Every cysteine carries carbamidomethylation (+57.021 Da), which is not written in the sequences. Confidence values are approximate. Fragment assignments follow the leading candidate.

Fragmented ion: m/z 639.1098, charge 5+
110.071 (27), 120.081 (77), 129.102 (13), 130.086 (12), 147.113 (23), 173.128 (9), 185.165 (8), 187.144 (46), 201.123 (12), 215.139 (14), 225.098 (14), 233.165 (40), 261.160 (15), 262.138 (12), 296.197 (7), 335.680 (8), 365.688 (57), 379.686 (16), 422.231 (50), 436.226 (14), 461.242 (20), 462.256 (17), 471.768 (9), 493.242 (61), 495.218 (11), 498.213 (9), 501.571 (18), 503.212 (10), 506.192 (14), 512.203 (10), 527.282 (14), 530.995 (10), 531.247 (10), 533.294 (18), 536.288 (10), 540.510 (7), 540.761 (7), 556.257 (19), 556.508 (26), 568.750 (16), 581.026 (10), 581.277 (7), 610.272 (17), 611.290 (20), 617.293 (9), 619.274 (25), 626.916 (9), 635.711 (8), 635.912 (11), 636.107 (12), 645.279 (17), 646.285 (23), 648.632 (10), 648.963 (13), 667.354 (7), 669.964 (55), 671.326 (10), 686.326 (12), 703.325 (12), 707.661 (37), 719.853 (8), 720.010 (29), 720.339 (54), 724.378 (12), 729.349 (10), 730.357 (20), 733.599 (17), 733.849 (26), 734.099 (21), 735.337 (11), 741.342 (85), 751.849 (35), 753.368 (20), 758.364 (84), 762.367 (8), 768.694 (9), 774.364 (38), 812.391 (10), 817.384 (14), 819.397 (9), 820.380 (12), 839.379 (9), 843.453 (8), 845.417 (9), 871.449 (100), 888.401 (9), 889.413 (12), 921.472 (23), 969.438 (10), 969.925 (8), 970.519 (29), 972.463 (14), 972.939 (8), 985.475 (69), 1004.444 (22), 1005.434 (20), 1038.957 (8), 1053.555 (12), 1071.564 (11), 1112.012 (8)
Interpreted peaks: 110.07 [imm(H)] | 120.08 [imm(F)] | 129.10 [y1-H2O] | 130.09 [y1-NH3] | 147.11 [y1] | 173.13 [int LS-CO] | 187.14 [int TL-CO] | 201.12 [int LS] | 215.14 [int TL] | 225.10 [int SH] | 233.17 [a2] | 261.16 [b2] | 262.14 [y2] | 335.68 [y6 2+] | 379.69 [b6 2+] | 436.23 [b7 2+] | 461.24 [y9-CH4SO 2+] | 462.26 [y4] | 493.24 [y9 2+] | 498.21 [int LSHC] | 501.57 [y14 3+] | 506.19 [int ACHH] | 527.28 [b9-H2O 2+] | 533.29 [y5] | 536.29 [b9 2+] | 617.29 [y11 2+] | 635.71 [prec-NH3 5+] | 635.91 [prec-NH3 5+ M+1] | 636.11 [prec-NH3 5+ M+2] | 645.28 [b5] | 646.29 [y17 3+] | 669.96 [y18 3+] | 671.33 [y13-CH4SO 2+] | 703.33 [y13 2+] | 707.66 [y19 3+] | 719.85 [y14-CH4SO 2+] | 741.34 [y20 3+] | 751.85 [y14 2+] | 758.36 [b6] | 774.36 [y21 3+] | 817.38 [y7] | 820.38 [y15 2+] | 843.45 [a7] | 845.42 [b14 2+] | 871.45 [b7] | 921.47 [y9-CH4SO] | 970.52 [b8] | 985.48 [y9] | 1004.44 [y18 2+] | 1053.56 [b9-H2O] | 1071.56 [b9]
Top candidate: FLSHCLLVTLACHHPGDFTPAM(ox)HASLDK
P(correct): 0.99
PTMs: oxidation on M22
Chemical formula: C141H215N39O40S3
Calculated monoisotopic mass: 3190.5151 Da
Mass error: -0.8 ppm
Matched intensity: 63%
Bond coverage: 19 of 27
Order taken from the database: F1-L2, S3-C5, C12-H13, G16-D17, F18-T19, P20-A21, S25-L26

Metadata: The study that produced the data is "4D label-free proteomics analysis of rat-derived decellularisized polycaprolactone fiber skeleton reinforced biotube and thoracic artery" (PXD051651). The biological material was derived from Rattus norvegicus. The study profiles the proteins in two decellularized rat-derived scaffolds to judge their capacity to induce vascular regeneration as vascular grafts. It compares a decellularized polycaprolactone fiber skeleton reinforced biotube with decellularized thoracic artery using label-free proteomics. Conditions of this sample: material: decellularized polycaprolactone fiber reinforced biotube. Protease for the digest: trypsin. Instrument: Orbitrap Fusion, HCD.